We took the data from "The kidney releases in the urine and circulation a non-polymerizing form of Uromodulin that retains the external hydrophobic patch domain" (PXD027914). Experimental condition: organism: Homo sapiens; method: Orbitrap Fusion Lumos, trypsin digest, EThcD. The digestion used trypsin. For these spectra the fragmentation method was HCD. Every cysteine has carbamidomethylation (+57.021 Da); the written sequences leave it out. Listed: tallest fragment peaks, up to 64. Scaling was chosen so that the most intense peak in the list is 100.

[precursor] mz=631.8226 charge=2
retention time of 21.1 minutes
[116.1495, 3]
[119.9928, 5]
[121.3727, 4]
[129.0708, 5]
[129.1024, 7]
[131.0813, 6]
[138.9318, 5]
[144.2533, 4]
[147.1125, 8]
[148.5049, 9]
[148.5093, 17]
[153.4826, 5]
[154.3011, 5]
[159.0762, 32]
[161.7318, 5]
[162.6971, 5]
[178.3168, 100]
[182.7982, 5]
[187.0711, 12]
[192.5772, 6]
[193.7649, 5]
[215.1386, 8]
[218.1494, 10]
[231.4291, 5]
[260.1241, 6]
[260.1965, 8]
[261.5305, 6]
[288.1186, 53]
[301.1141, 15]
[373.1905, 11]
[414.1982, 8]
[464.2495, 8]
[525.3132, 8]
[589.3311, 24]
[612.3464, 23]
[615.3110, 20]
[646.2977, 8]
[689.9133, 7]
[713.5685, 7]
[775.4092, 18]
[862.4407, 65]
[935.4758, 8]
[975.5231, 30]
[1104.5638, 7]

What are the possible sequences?
* TGELSYSAHVAK: 0.99

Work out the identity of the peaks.
129.1024 y1-H2O, 131.0813 a2, 147.1125 y1, 159.0762 b2, 187.0711 internal-GE, 218.1494 y2, 260.1241 a3, 288.1186 b3, 525.3132 y5, 612.3464 y6, 775.4092 y7, 862.4407 y8, 975.5231 y9, 1104.5638 y10

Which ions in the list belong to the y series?
y1, y2, y5, y6, y7, y8, y9 and y10.

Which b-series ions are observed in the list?
b2 and b3.

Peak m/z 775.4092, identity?
At m/z 775.4092 the ion is y7, which denotes the last 7 residues (YSAHVAK), charge 1+.